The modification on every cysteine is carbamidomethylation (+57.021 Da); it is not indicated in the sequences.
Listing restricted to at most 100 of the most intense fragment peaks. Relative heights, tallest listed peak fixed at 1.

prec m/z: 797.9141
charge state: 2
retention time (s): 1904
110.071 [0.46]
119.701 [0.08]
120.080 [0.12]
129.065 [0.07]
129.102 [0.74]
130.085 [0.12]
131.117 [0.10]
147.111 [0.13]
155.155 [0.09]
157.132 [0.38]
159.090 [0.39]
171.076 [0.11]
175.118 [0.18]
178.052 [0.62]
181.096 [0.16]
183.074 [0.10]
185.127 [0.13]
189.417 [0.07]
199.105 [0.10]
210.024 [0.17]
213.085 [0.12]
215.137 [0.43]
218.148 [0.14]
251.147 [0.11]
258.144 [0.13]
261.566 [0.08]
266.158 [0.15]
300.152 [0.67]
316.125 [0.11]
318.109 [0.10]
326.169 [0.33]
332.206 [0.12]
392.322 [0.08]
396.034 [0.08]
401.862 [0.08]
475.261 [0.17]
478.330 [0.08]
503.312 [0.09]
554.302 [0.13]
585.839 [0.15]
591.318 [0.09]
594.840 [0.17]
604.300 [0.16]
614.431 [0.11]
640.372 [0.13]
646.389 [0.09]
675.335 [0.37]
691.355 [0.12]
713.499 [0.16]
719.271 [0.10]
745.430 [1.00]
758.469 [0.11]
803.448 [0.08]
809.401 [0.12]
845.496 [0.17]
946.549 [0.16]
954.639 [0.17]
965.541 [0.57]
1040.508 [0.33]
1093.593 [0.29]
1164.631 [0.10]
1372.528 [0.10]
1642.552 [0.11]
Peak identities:
- y1, 147.11
- y4, 503.31
- y5, 640.37
- y8, 965.54
- y10, 1093.59
- y11, 1164.63
- b2, 185.13
- b3, 300.15
- y1-H2O, 129.10
- y1-NH3, 130.09
- a2, 157.13
- int. DMA, 318.11
- int. PEV, 326.17
- int. PEVHK, 591.32
- imm. H, 110.07
Top candidate: ALDMAGAPEVHKLDK, very strong
Modified residues: none | Matched intensity: 35% | Cleavages seen: 8 of 14 | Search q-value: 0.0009 | Taxon: Streptomyces coelicolor | Measured neutral mass: 1593.814 Da | Order not shown by the fragments: A1-L2, G6-A7, P8-V10, K12-D14

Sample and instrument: Species of origin: Streptomyces coelicolor A3(2). Experimental condition: strain: A3(2); material: 70S ribosome fraction; genotype: wblC deletion mutant; treatment: tetracycline; dose: 0.25 µg/ml; time: 2 h. The protein sample was treated with trypsin for digestion. The fragmentation method was HCD, and the measurements were made on Q Exactive.